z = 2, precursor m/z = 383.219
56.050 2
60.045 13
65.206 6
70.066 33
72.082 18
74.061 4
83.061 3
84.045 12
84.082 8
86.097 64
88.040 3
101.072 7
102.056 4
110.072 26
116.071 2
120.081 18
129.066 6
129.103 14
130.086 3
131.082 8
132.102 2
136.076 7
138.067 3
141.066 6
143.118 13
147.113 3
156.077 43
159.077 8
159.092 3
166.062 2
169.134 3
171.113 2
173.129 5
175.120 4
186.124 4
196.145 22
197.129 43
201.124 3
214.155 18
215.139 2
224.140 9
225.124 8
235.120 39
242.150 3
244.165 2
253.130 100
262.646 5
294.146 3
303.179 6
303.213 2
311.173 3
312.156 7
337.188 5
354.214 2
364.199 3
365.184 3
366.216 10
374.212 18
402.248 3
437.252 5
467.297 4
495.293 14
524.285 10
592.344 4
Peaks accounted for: 156.08 is y1 +H, 253.13 is y2 +P, 366.22 is y3 +I, 437.25 is y4 +A, 524.29 is y5 +S, 262.65 is y5^2, 242.15 is b2 +QL, 138.07 is y1-H2O, 235.12 is y2-H2O, 224.14 is b2-H2O, 225.12 is b2-NH3, 311.17 is b3-H2O, 312.16 is b3-NH3, 495.29 is b5-H2O, 592.34 is b6-H2O, 101.07 is a1, 214.16 is a2, 374.21 is p-H2O^2, 131.08 is SA-CO internal, 141.07 is SA-H2O internal, 159.08 is SA internal, 173.13 is LS-CO internal, 201.12 is LS internal, 60.05 is imm S, 70.07 is imm P, 84.05 is imm Q-NH3, 86.10 is imm L/I, 110.07 is imm H
Leading candidate: QLSAIPH, 0.98
Modifications: none | Calculated monoisotopic mass: 764.4181 Da | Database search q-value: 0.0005 | Neutral mass: 764.423 Da | Specificity: one end was not made by the enzyme | Order taken from the database: Q1-L2

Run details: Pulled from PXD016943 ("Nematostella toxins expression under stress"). Taxonomy: Nematostella vectensis. Experimental condition: material: whole polyps (3 females pooled); strain: North Carolina population; treatment: control (20 °C, normal conditions). The proteins were cleaved with trypsin. The spectra come from Q Exactive, and fragmentation was by HCD.